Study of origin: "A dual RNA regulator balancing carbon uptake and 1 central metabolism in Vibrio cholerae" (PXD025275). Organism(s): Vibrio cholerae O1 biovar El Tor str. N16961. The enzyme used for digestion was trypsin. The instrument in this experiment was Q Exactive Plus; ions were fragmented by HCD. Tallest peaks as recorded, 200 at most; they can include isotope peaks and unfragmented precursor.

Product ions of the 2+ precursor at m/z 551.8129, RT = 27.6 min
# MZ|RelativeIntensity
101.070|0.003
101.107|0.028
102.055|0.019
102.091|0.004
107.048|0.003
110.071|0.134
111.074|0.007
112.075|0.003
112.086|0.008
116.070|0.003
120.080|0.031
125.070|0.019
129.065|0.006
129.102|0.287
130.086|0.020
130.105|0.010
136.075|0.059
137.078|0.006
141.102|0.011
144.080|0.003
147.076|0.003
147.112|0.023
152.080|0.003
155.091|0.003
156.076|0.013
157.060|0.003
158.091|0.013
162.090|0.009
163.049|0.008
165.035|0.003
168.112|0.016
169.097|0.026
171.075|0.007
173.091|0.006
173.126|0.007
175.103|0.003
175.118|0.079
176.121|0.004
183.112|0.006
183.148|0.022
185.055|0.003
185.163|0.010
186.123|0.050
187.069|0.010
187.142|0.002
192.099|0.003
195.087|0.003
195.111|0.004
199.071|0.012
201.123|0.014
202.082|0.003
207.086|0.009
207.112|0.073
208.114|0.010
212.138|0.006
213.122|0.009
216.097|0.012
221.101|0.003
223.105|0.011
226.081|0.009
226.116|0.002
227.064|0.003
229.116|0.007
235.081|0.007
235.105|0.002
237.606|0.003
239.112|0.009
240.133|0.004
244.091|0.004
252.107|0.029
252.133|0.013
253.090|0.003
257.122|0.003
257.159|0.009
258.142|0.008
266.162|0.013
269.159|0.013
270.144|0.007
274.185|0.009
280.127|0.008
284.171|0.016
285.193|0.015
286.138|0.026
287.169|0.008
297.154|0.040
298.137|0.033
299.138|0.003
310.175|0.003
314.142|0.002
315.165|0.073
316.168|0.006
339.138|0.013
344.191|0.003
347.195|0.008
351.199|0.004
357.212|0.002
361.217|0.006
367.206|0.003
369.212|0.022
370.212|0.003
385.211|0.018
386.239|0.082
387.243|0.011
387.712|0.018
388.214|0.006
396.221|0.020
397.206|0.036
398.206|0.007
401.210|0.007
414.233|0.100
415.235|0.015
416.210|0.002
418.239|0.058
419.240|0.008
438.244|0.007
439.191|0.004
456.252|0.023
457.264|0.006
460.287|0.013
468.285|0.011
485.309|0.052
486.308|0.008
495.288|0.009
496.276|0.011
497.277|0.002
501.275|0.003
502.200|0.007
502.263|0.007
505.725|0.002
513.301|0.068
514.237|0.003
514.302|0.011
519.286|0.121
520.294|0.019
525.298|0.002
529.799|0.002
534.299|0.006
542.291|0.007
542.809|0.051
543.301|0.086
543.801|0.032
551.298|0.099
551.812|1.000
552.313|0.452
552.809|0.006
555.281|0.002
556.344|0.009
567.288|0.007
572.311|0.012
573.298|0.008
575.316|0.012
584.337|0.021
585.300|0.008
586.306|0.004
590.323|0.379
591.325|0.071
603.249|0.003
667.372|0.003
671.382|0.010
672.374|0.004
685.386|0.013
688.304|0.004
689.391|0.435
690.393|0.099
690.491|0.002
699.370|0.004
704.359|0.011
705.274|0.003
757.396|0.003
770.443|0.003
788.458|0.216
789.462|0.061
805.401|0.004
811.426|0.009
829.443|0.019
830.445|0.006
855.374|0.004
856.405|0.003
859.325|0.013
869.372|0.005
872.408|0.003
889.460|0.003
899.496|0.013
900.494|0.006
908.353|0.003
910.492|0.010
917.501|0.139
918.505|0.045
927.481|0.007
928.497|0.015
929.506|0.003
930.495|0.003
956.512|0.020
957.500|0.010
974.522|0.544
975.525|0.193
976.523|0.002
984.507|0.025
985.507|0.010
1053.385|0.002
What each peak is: y1 175.118, y2 274.185, y3 361.217, y4 418.239, y5 519.286, y6 590.323, y7 689.391, y8 788.458, y9 917.501, y10 974.522, b2 186.123, b3 315.165, b4 414.233, b5 513.301, b6 584.337, b7 685.386, b9 829.443, b10 928.497, y1-NH3 158.091, y3-NH3 344.191, y4-NH3 401.210, y5-H2O 501.275, y5-NH3 502.263, y6-H2O 572.311, y6-NH3 573.298, y7-H2O 671.382, y8-H2O 770.443, y9-H2O 899.496, y10-H2O 956.512, y10-NH3 957.500, b2-H2O 168.112, b2-NH3 169.097, b3-H2O 297.154, b3-NH3 298.137, b4-H2O 396.221, b4-NH3 397.206, b5-H2O 495.288, b5-NH3 496.276, b7-H2O 667.372, b9-H2O 811.426, b10-H2O 910.492, a1 101.107, a3 287.169, a4 386.239, a5 485.309, a6 556.344, prec-H2O²⁺ 542.809, prec-NH3²⁺ 543.301, prec²⁺ 551.812, internal AT 173.091, internal GE 187.069, internal EV-CO 201.123, internal EV 229.116, internal GEV 286.138, imm(E) 102.055, imm(R-NH3) 112.086, y1+i 176.121, b3-NH3+i 299.138, b3+i 316.168, a4+i 387.243, b4-NH3+i 398.206, b4+i 415.235, y4+i 419.240, a5+i 486.308, b5-NH3+i 497.277, b5+i 514.302, y5+i 520.294, prec-NH3²⁺+i 543.801, prec²⁺+i 552.313, y6+i 591.325, y7+i 690.393, y8+i 789.462, b9+i 830.445, y9-H2O+i 900.494, y9+i 918.505, b10+i 929.506, y10+i 975.525, y10+2i 976.523
Assignment: KGEVVATGSVR, 0.99
Formula: C46H83N15O16 | Monoisotopic mass: 1101.6142 Da | Protein: Iron(III) ABC transporter, ATP-binding protein (VC_A0230, Q9KMT9) | Protein's organism: Vibrio cholerae | Order not shown by the fragments: none